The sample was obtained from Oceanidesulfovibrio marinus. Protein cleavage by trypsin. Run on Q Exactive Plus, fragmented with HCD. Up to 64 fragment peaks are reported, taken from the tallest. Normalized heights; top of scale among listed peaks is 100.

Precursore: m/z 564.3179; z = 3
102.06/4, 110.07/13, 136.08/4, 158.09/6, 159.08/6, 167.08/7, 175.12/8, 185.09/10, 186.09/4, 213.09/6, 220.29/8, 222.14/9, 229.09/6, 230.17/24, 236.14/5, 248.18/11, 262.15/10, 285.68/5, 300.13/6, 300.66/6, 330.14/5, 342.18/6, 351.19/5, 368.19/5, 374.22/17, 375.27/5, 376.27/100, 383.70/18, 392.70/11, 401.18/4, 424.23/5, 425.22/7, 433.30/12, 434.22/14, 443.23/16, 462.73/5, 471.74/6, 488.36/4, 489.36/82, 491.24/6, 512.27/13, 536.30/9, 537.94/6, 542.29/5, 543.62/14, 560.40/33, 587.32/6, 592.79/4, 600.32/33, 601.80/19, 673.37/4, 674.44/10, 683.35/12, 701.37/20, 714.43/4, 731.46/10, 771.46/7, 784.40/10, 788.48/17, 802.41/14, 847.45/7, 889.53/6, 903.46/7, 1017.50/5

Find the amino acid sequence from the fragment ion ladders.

Charge 3+ and m/z 564.3179 put the neutral mass of the precursor at 1689.932 Da.

Stepping through the y ions from the C-terminus, beginning from water plus a proton (19.018):
y1 376.27: +357.25 = K(+229.16)
y2 489.36: +113.09 = L/I
y3 560.40: +71.04 = A
y4 674.44: +114.04 = N
y5 731.46: +57.02 = G
y6 788.48: +57.02 = G
y7 889.53: +101.05 = T
Beyond the last y ion, up to the whole peptide (MH+): 801.41 = an unresolved gap

Series: b; read from: N-terminus; start: a proton (1.007):
b2 374.22: +373.21 = a gap consistent with G + S, after taking off the terminal +229.16
b4 600.32: +226.10 = a gap consistent with E + P
b5 701.37: +101.05 = T
b6 802.41: +101.04 = T
b7 903.46: +101.05 = T
b ion 1017.50: +114.04 = perhaps N, or G + G

So far the sequence reads (373.21 Da)(226.10 Da)TTTGGNALK(+229.16), with masses in place of the unread parts. Any L could be I.

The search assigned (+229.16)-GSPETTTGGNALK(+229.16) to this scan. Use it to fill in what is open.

373.21 = (+229.16)-GS (calculated 373.216)
226.10 = PE (calculated 226.095)
The whole peptide comes to 1689.930 Da, against 1689.932 measured.

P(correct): 0.99
Annotation: 102.06 -> imm(E), 158.09 -> int NA-CO, 159.08 -> int TG, 167.08 -> int SP-H2O, 185.09 -> int SP, 186.09 -> int NA, 229.09 -> int GGN, 230.17 -> intact tag, 300.13 -> int GGNA, 330.14 -> int TGGN, 374.22 -> b2, 376.27 -> y1, 489.36 -> y2, 560.40 -> y3, 600.32 -> b4, 673.37 -> a5, 674.44 -> y4, 683.35 -> b5-H2O, 701.37 -> b5, 714.43 -> y5-NH3, 731.46 -> y5, 771.46 -> y6-NH3, 784.40 -> b6-H2O, 788.48 -> y6, 802.41 -> b6, 889.53 -> y7, 903.46 -> b7, 1017.50 -> b9